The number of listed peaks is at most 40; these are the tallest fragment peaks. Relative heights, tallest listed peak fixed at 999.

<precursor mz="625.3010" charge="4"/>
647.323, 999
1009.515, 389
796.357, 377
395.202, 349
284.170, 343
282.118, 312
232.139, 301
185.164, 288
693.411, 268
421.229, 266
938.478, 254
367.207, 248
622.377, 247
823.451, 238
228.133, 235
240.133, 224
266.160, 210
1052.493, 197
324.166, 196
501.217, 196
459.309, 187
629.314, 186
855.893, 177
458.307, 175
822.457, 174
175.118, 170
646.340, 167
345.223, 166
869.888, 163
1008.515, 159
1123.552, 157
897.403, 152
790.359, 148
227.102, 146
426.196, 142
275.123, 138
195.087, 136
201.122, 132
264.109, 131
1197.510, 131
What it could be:
1) LSGHPEFEAGNVHTDFIPQ(deam)HHK (90%)
Elemental formula: C112H160N32O34; Error: -1.0 ppm; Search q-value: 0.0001; Precursor neutral mass: 2497.175 Da; Stretches of unproven order: L1-S2, G3-H4, P5-E8, A9-H13, T14-D15, P18-Q19, H21-K22
Assigned peaks:
647.323: y5
796.357: b15^2
395.202: b4
284.170: y2
282.118: int(SGH)
421.229: y3
367.207: a4
240.133: b3-H2O
266.160: y2-H2O
1052.493: y18^2
324.166: y5^2
501.217: int(PQ(deam)HH)
869.888: b16^2
1123.552: y9
897.403: b8
201.122: b2
264.109: int(SGH-H2O)

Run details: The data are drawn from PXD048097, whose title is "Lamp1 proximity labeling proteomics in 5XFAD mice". Sample organism: Mus musculus. For digestion, trypsin was used. Mass spectrometer: Q Exactive. Fragmentation method: HCD.